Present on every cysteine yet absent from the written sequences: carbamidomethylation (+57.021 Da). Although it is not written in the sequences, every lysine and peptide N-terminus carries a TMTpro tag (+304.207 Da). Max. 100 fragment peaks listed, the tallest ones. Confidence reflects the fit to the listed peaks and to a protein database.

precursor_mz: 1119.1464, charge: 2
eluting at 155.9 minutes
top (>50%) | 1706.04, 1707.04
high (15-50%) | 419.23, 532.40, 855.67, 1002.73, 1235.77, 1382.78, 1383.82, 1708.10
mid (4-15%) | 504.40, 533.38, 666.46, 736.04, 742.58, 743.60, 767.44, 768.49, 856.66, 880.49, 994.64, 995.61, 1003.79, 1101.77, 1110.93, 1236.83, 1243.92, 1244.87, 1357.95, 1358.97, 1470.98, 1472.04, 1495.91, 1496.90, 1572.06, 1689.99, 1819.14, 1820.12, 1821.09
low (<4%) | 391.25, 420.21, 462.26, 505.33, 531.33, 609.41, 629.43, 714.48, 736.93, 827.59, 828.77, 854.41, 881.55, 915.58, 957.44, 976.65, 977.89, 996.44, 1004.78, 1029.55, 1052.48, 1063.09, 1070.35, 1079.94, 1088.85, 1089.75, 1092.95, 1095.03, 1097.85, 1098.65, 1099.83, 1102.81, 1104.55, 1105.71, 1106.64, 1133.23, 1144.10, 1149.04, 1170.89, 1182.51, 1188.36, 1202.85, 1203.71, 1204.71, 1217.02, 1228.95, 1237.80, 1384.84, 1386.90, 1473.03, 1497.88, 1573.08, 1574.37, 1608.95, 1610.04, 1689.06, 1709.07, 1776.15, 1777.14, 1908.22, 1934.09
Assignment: NIPLLFLQNITGFMVGR
Posterior probability: 0.99
Alternatives: -
Modified residues: only the fixed ones
Precursor mass error: +2.5 ppm
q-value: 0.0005
Source protein: Methylcrotonoyl-CoA carboxylase beta chain, mitochondrial (MCCC2, Q9HCC0)
Residues: 395-411
Taxon: Homo sapiens
Order taken from the database: L7-Q8, M14-R17
Ions assigned:
- 1706.04: y15
- 532.40: b2
- 419.23: b1
- 1382.78: y12
- 1383.82: y12 isotope
- 855.67: b5
- 1235.77: y11
- 1002.73: b6
- 504.40: a2
- 1236.83: y11 isotope
- 742.58: b4
- 767.44: y7
- 533.38: b2 isotope
- 994.64: y9
- 1470.98: b10
- 1243.92: b8
- 1003.79: b6 isotope
- 1472.04: b10 isotope
- 1495.91: y13
- 995.61: y9 isotope
- 666.46: y6
- 880.49: y8
- 856.66: b5 isotope
- 1819.14: y16
- 1358.97: b9 isotope
- 1244.87: b8 isotope
- 1357.95: b9
- 743.60: b4 isotope
- 1572.06: b11
- 976.65: y9-18
- 420.21: b1 isotope
- 1105.71: y10-17
- 1573.08: b11 isotope
- 1689.06: y15-17
- 881.55: y8 isotope
- 1097.85: b7-18
- 1106.64: y10-17 isotope
- 714.48: a4
- 462.26: y4
- 629.43: b3
- 827.59: a5
- 1610.04: y14 isotope
- 1777.14: b13 isotope
- 1608.95: y14
- 609.41: y5
- 1776.15: b13

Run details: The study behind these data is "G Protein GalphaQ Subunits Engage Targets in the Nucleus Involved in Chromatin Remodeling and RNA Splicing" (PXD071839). Organism(s): Homo sapiens. The peptides come from proteins digested with trypsin. The spectra come from Orbitrap Fusion, and fragmentation was by CID. Low-resolution MS/MS; allow 0.5 m/z on fragment masses.